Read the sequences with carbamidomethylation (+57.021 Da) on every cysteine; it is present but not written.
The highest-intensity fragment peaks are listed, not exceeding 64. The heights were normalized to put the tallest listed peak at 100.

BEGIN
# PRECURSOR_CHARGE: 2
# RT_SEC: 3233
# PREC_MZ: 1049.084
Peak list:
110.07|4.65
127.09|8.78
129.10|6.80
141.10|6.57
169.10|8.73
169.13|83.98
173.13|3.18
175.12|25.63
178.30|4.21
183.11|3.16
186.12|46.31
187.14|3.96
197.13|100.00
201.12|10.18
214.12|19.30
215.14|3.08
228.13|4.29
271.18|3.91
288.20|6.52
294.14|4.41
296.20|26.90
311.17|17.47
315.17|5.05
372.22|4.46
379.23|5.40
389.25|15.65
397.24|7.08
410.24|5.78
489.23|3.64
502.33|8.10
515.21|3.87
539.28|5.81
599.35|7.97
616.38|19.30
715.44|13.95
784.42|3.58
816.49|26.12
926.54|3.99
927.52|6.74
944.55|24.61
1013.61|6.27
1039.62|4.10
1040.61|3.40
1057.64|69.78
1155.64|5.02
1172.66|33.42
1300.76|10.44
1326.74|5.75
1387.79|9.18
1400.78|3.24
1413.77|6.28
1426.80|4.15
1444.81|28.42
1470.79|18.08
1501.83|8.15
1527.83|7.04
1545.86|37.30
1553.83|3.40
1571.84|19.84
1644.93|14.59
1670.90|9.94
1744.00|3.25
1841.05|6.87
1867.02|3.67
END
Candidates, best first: unknown
Measured neutral mass: 2096.153 Da

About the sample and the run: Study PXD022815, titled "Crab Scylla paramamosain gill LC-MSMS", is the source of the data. The material is from Scylla paramamosain. The protein sample was treated with trypsin for digestion. Note that the data were acquired on Orbitrap Fusion Lumos with HCD fragmentation.